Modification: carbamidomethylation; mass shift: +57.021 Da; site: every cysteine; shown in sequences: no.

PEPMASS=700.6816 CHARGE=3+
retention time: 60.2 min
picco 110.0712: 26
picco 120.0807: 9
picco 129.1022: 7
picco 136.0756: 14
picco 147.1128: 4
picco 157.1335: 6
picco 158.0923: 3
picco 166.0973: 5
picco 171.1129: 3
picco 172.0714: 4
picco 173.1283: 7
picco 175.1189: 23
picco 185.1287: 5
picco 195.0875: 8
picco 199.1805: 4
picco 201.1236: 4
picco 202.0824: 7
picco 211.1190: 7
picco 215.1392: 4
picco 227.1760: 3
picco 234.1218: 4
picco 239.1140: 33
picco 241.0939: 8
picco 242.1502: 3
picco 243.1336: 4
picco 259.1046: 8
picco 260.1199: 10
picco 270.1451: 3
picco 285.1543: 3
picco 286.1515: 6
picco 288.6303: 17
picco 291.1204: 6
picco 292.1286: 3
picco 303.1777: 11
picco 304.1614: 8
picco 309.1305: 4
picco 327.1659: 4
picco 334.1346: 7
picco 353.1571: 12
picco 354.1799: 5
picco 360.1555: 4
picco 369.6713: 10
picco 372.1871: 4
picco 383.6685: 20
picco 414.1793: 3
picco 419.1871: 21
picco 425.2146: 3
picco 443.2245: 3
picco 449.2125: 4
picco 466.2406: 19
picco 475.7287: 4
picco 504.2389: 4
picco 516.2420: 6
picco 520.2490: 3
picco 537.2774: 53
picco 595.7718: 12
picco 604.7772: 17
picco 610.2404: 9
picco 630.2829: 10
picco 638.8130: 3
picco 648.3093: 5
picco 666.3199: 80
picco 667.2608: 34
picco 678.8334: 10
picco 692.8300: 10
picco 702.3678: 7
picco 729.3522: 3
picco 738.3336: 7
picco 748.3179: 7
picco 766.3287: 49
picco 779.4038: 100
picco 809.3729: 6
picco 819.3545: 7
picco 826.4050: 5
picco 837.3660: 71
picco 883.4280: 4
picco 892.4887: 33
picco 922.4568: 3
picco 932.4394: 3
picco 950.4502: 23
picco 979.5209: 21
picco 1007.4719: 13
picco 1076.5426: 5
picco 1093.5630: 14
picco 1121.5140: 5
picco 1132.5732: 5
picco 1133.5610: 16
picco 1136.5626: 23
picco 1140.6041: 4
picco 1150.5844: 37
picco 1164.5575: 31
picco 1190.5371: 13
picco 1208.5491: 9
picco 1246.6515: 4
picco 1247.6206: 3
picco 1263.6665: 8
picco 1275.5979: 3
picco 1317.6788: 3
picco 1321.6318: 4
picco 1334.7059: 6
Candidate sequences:
* HTNPCGVALGNSLLEAYQR (prob. 0.99)
Mods: only the fixed ones | Elemental formula: C89H142N28O29S | Calculated monoisotopic mass: 2099.0218 Da | Error: +0.5 ppm | Matched intensity: 81% | Backbone bonds with an ion: 16 of 18 | From protein: Bifunctional purine biosynthesis protein PurH (purH, A0A857DFQ9) | Taxon: Dehalobacter restrictus | Observed mass: 2099.023 Da
Ions assigned: y1 at 175.1189, y2 at 303.1777, y3 at 466.2406, y4 at 537.2774, y5 at 666.3199, y6 at 779.4038, y7 at 892.4887, y8 at 979.5209, y9 at 1093.5630, y10 at 1150.5844, y11 at 1263.6665, y12 at 1334.7059, b2 at 239.1140, b3 at 353.1571, b5 at 610.2404, b6 at 667.2608, b6 2+ at 334.1346, b7 at 766.3287, b7 2+ at 383.6685, b8 at 837.3660, b8 2+ at 419.1871, b9 at 950.4502, b9 2+ at 475.7287, b10 at 1007.4719, b10 2+ at 504.2389, b11 at 1121.5140, b12 at 1208.5491, b12 2+ at 604.7772, b13 at 1321.6318, y1-NH3 at 158.0923, y2-NH3 at 286.1515, y3-NH3 at 449.2125, y4-NH3 at 520.2490, y5-H2O at 648.3093, y9-NH3 at 1076.5426, y10-H2O at 1132.5732, y10-NH3 at 1133.5610, y11-NH3 at 1246.6515, y12-NH3 at 1317.6788, y17-H2O 2+ at 922.4568, b7-H2O at 748.3179, b8-H2O at 819.3545, b9-H2O at 932.4394, b12-H2O at 1190.5371, b12-H2O 2+ at 595.7718, a2 at 211.1190, a7 at 738.3336, a8 at 809.3729, int(AL-CO) at 157.1335, int(VA) at 171.1129, int(GN) at 172.0714, int(SL-CO) at 173.1283, int(AL) at 185.1287, int(LL-CO) at 199.1805, int(SL) at 201.1236, int(NS) at 202.0824, int(LE-CO) at 215.1392, int(LL) at 227.1760, int(GNS-H2O) at 241.0939, int(ALG) at 242.1502, int(LE) at 243.1336, int(GNS) at 259.1046, int(LGN) at 285.1543, int(YQ) at 292.1286, int(LGNS) at 372.1871, int(PCGV) at 414.1793, imm H at 110.0712, imm Y at 136.0756

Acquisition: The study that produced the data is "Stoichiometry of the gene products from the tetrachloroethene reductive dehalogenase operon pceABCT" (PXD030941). Species sampled: Dehalobacter restrictus. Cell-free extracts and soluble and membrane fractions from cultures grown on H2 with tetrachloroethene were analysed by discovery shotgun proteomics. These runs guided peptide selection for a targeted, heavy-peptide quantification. Protein cleavage by trypsin. Spectra from Orbitrap Exploris 480, fragmentation method HCD.